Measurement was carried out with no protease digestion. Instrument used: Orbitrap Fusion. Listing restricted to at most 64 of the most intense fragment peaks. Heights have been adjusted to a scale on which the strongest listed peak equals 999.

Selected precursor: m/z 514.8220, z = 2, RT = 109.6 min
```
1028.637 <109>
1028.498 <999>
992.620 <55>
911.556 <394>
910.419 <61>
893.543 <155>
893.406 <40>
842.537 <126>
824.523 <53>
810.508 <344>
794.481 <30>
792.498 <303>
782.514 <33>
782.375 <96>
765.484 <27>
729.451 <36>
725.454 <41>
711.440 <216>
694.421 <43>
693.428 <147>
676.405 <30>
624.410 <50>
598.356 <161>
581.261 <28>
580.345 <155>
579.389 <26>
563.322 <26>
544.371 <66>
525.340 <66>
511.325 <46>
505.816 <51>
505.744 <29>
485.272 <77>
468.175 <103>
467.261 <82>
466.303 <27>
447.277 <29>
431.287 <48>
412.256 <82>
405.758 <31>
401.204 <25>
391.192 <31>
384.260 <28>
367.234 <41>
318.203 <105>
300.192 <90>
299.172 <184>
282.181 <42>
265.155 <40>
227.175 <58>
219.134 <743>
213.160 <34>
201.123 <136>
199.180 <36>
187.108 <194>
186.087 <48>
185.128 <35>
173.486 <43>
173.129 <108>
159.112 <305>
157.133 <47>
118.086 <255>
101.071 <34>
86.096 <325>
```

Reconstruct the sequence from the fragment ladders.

Given a precursor m/z of 514.8220 and a charge of 2+, the neutral mass equals 1027.629 Da.

In the y series, reading runs from the C-terminus and begins at water plus a proton (19.018):
y1 118.086: +99.068 = V
y2 219.134: +101.048 = T
y3 318.203: +99.069 = V
y4 431.287: +113.084 = L/I
y5 544.371: +113.084 = L/I
y7 729.451: +185.080 = tentatively A + N, or G + Q, order unknown
y8 842.537: +113.086 = L/I
From the last y ion to the intact peptide (MH+): 186.10 = tentatively S + V, order unknown

b series (read from the N-terminus; start 1.007, a proton):
b2 187.108: +186.101 = tentatively S + V, order unknown
b3 300.192: +113.084 = L/I
b5 485.272: +185.080 = tentatively A + N, or G + Q, order unknown
b6 598.356: +113.084 = L/I
b7 711.440: +113.084 = L/I
b8 810.508: +99.068 = V
b9 911.556: +101.048 = T
Delta mass, final b ion to full peptide (MH+ minus water): 99.07 = V

What the steps support is [gap 186.101]L[gap 185.080]LLVTV; they leave the rest open. Leu and Ile weigh the same, so both are written L.

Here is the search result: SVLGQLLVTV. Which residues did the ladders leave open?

- SV: calculated 186.100, observed 186.101
- GQ: calculated 185.080, observed 185.080
The whole peptide comes to 1027.628 Da, against 1027.629 measured.

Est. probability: 99%
What each peak is:
y1 +V	118.09
y2 +T	219.13
y3 +V	318.20
y4 +L	431.29
y5 +L	544.37
y7 +GQ	729.45
y8 +L	842.54
b2 +SV	187.11
b3 +L	300.19
b5 +GQ	485.27
b6 +L	598.36
b7 +L	711.44
b8 +V	810.51
b9 +T	911.56
y2-H2O	201.12
y8-H2O	824.52
b3-H2O	282.18
b5-H2O	467.26
b6-H2O	580.35
b7-H2O	693.43
b8-H2O	792.50
b9-H2O	893.54
a2	159.11
a8	782.51
precursor-H2O^2	505.82
precursor	1028.64
int GQ	186.09
int LL-CO	199.18
int VL	213.16
int LL	227.18
int LGQ	299.17
int LGQL	412.26
imm L/I	86.10
imm Q	101.07